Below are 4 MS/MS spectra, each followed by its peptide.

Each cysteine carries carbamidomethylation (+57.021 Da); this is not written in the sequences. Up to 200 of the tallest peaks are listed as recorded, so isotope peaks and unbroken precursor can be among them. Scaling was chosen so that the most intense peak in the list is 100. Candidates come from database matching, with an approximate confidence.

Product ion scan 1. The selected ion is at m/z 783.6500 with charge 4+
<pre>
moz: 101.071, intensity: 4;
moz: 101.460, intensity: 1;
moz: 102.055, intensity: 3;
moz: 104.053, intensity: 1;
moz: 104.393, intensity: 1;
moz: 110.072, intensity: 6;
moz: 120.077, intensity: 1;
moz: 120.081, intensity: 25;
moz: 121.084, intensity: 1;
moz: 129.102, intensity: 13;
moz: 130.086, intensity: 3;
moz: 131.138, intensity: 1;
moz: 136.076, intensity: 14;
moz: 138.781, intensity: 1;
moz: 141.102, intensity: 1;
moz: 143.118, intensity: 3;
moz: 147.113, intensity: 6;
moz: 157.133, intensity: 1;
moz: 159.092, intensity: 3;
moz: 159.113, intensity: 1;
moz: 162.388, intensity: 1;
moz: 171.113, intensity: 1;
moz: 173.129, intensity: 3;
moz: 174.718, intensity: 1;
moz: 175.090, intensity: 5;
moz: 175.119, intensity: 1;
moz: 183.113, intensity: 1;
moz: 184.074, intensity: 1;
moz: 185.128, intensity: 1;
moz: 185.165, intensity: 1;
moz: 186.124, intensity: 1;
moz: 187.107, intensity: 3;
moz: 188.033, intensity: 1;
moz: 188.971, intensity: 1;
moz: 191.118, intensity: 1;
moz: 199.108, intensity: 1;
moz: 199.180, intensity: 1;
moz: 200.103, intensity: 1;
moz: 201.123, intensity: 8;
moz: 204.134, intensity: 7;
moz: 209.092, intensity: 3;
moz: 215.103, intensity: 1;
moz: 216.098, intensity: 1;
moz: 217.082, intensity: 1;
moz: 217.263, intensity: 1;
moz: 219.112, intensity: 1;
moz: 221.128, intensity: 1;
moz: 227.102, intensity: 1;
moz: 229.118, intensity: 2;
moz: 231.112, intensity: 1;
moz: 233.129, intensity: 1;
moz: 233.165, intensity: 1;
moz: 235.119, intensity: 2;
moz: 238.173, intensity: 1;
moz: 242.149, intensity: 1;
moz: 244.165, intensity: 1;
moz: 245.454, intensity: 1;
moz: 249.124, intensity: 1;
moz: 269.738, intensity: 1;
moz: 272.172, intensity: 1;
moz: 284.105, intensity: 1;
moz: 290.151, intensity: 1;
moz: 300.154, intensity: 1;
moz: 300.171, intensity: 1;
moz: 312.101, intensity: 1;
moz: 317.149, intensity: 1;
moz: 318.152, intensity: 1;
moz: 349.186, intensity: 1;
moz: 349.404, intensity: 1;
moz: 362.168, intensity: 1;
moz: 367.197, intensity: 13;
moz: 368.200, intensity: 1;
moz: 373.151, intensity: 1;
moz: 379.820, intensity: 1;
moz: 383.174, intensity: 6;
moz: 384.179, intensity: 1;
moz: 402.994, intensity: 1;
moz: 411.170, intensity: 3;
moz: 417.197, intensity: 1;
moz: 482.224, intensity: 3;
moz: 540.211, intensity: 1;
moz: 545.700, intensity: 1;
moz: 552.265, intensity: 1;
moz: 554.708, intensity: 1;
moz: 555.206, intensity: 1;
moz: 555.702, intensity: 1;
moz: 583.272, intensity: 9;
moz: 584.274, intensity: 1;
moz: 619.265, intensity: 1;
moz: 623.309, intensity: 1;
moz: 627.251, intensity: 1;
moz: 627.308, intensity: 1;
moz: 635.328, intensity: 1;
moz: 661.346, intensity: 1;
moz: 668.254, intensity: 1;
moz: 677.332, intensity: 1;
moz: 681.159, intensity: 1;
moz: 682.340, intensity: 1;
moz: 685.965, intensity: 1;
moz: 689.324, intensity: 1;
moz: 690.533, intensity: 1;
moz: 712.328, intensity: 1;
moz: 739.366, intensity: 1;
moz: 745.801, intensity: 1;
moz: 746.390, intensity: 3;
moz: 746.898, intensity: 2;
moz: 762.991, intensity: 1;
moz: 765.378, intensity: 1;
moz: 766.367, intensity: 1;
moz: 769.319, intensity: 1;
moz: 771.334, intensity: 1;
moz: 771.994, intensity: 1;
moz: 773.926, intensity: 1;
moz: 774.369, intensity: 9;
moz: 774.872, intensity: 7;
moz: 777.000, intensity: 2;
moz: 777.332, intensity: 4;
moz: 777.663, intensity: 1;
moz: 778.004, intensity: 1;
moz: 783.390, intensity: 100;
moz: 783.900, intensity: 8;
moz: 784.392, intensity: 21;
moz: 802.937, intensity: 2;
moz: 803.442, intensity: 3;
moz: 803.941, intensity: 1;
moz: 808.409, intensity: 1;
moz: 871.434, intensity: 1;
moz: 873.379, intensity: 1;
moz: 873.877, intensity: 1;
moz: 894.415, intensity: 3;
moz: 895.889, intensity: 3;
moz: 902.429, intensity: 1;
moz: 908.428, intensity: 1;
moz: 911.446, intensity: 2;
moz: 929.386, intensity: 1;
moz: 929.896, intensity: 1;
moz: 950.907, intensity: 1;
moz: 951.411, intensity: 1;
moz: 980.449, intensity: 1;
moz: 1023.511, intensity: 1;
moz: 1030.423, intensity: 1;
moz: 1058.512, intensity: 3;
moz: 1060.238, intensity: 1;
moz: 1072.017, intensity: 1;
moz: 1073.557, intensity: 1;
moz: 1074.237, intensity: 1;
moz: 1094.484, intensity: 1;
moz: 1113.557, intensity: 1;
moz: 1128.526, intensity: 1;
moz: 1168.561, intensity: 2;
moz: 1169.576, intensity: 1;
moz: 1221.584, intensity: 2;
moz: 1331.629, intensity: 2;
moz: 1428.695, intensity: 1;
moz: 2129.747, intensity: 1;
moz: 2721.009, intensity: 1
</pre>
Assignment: [Carbamyl]-VRRQAKEPCVESLVSQYFQTVTDYGK
Conf.: 0.90
Not ruled out: n/a
Error: +6.5 ppm
Peak assignments: 147.113 = y(1)+, 204.134 = y(2)+, 367.197 = y(3)+, 482.224 = y(4)+, 583.272 = y(5)+, 682.340 = y(6)+, 911.446 = y(8)+, 1058.512 = y(9)+, 1221.584 = y(10)+, 129.102 = y(1)-H2O+, 130.086 = y(1)-NH3+, 186.124 = y(2)-H2O+, 187.107 = y(2)-NH3+, 349.186 = y(3)-H2O+, 765.378 = y(7)-H2O+, 766.367 = y(7)-NH3+, 894.415 = y(8)-NH3+, 1331.629 = y(11)-H2O+, 417.197 = internal TVTD, 101.071 = immonium Q, 102.055 = immonium E, 120.081 = immonium F, 136.076 = immonium Y, 121.084 = immonium F 13C, 368.200 = y(3)+ 13C, 584.274 = y(5)+ 13C

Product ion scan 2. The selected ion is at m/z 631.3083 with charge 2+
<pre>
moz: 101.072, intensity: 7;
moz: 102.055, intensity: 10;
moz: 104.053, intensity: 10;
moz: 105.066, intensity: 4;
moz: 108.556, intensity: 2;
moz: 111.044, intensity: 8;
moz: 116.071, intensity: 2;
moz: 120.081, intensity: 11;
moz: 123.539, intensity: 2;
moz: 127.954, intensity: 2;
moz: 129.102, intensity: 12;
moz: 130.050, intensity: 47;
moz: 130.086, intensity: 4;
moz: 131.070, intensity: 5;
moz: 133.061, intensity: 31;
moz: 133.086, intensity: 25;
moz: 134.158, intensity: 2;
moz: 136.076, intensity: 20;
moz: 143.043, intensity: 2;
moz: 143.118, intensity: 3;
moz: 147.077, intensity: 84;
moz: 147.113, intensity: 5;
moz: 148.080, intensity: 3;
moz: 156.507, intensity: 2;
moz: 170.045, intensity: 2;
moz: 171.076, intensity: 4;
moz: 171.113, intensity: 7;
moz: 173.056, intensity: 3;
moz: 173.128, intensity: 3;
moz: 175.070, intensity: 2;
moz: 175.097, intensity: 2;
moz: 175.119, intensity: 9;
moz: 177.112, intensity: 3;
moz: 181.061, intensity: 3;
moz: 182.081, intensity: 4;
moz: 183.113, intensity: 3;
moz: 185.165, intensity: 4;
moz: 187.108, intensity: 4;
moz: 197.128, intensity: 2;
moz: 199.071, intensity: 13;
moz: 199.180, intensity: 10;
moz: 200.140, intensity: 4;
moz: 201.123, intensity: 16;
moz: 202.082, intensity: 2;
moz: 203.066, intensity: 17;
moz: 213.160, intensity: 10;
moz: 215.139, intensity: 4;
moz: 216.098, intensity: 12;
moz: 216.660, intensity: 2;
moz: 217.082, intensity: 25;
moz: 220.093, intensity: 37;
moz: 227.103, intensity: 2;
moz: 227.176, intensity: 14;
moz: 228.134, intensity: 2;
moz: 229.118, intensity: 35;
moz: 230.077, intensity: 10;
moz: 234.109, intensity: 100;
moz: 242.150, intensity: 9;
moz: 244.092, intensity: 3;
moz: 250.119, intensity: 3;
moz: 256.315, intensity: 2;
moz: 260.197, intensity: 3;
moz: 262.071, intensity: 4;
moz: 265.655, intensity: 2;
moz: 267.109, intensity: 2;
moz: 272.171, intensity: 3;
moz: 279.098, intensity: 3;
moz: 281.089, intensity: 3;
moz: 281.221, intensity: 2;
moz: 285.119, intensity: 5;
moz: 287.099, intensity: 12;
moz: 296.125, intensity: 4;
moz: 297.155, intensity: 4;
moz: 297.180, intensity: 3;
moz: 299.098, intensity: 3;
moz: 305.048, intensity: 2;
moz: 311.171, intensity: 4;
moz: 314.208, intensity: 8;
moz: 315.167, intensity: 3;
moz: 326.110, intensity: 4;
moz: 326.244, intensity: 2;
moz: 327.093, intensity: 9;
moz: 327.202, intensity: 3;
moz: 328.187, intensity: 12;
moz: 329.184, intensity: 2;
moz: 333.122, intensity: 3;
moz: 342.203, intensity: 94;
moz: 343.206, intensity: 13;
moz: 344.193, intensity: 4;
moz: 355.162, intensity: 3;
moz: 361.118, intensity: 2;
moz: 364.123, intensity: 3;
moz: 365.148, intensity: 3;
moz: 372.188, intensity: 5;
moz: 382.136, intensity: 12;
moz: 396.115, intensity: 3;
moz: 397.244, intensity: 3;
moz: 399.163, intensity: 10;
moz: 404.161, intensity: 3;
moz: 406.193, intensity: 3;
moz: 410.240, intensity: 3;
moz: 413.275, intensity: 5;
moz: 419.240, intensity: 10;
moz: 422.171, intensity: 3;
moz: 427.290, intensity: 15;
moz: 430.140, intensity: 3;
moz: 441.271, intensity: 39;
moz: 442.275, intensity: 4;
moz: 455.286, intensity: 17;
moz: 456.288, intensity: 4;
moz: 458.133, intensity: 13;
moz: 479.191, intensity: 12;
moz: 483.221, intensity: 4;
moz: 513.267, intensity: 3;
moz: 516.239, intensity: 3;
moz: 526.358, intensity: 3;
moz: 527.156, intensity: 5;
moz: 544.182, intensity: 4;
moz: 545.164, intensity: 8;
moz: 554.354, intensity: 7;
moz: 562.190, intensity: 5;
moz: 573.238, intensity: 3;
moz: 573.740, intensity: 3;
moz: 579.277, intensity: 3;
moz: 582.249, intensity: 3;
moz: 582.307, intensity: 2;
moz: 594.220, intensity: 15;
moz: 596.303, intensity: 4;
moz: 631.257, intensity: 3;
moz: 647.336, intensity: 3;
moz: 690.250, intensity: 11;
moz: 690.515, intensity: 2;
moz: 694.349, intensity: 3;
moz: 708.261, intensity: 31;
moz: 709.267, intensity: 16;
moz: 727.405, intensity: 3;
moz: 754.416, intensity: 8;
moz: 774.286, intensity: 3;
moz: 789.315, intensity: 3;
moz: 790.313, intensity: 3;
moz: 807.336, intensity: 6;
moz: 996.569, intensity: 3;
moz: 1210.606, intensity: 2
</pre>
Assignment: IDILVNN[Deamidated]GGMSQ
Conf.: 0.95
Not ruled out: n/a
Error: +0.0 ppm
Peak assignments: 147.077 = y(1)+, 234.109 = y(2)+, 365.148 = y(3)+, 422.171 = y(4)+, 479.191 = y(5)+, 594.220 = y(6)+, 708.261 = y(7)+, 807.336 = y(8)+, 229.118 = b(2)+, 342.203 = b(3)+, 455.286 = b(4)+, 554.354 = b(5)+, 130.050 = y(1)-NH3+, 216.098 = y(2)-H2O+, 217.082 = y(2)-NH3+, 404.161 = y(4)-H2O+, 690.250 = y(7)-H2O+, 789.315 = y(8)-H2O+, 201.123 = a(2)+, 314.208 = a(3)+, 427.290 = a(4)+, 526.358 = a(5)+, 173.056 = internal N[Deamidated]G, 185.165 = internal LV-CO, 199.180 = internal IL-CO, 202.082 = internal NN[Deamidated]-CO, 213.160 = internal LV, 227.176 = internal IL, 230.077 = internal NN[Deamidated], 287.099 = internal NN[Deamidated]G, 326.244 = internal ILV, 327.202 = internal LVN, 333.122 = internal GGMS, 361.118 = internal N[Deamidated]GGM, 441.271 = internal DILV, 101.072 = immonium Q, 104.053 = immonium M, 148.080 = y(1)+ 13C, 343.206 = b(3)+ 13C, 442.275 = internal DILV 13C, 456.288 = b(4)+ 13C, 709.267 = y(7)+ 13C, 790.313 = y(8)-H2O+ 13C

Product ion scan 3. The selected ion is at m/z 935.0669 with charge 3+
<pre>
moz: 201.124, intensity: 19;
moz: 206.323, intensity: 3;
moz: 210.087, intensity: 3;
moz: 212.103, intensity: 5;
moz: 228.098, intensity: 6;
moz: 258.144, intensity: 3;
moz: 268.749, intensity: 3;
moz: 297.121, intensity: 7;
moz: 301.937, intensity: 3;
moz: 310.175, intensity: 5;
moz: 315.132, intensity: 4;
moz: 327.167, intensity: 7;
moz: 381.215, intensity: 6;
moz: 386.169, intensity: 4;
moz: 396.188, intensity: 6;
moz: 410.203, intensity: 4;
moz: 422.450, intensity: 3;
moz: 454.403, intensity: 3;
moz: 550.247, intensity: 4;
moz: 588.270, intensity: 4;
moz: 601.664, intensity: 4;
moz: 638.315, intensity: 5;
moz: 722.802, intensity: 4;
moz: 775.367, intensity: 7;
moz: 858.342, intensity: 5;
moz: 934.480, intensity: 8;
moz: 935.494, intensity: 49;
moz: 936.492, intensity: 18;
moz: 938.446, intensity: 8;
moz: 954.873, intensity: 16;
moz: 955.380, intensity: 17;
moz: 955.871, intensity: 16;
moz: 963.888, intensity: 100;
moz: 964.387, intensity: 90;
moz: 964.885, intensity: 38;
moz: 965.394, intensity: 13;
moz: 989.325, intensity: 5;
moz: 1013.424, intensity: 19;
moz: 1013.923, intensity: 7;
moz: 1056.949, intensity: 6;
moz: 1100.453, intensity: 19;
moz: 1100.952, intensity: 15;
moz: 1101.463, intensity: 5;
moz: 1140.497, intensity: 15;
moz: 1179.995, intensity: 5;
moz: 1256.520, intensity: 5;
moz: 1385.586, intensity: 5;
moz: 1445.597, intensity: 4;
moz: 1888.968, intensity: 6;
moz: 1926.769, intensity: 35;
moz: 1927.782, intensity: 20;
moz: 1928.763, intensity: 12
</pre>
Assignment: SIGSTSASSVPNTDDEDSDYHQEAYK
Conf.: 0.99
Not ruled out: n/a
Error: +1.7 ppm
Peak assignments: 310.175 = y(2)+, 381.215 = y(3)+, 638.315 = y(5)+, 775.367 = y(6)+, 938.446 = y(7)+, 1140.497 = y(9)+, 858.342 = y(14)++, 1926.769 = y(16)+, 963.888 = y(16)++, 1013.424 = y(17)++, 1056.949 = y(18)++, 1100.453 = y(19)++, 201.124 = b(2)+, 258.144 = b(3)+, 954.873 = y(16)-H2O++, 327.167 = b(4)-H2O+, 212.103 = internal PN, 955.380 = y(16)-H2O++ 13C, 964.387 = y(16)++ 13C, 964.885 = y(16)++ 13C2, 965.394 = y(16)++ 13C3, 1013.923 = y(17)++ 13C, 1100.952 = y(19)++ 13C, 1101.463 = y(19)++ 13C2, 1927.782 = y(16)+ 13C

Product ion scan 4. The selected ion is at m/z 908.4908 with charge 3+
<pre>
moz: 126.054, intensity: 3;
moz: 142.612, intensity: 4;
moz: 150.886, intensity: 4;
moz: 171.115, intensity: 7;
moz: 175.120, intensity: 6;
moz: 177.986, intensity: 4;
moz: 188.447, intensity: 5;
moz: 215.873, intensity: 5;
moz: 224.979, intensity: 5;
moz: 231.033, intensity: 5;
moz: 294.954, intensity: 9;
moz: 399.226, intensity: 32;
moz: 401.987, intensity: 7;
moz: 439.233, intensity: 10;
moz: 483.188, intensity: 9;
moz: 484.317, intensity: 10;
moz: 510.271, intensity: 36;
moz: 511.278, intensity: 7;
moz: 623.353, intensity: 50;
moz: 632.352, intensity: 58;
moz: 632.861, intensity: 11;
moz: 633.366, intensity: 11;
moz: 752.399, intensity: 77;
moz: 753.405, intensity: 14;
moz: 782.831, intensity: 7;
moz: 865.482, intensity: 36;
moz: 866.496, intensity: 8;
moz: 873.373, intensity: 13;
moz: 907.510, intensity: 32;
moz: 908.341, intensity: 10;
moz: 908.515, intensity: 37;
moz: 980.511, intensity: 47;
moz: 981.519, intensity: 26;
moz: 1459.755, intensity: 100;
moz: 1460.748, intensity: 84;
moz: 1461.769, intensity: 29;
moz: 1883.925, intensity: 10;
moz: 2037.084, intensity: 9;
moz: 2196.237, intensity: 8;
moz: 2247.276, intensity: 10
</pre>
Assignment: [Acetyl]-LREYQELLNVKMALDIEIATYR
Conf.: 0.90
Not ruled out: n/a
Error: +5.2 ppm
Peak assignments: 175.120 = y(1)+, 439.233 = y(3)+, 510.271 = y(4)+, 623.353 = y(5)+, 752.399 = y(6)+, 865.482 = y(7)+, 980.511 = y(8)+, 511.278 = y(4)+ 13C, 753.405 = y(6)+ 13C, 981.519 = y(8)+ 13C

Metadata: Sample from Homo sapiens. Precursors were fragmented using HCD.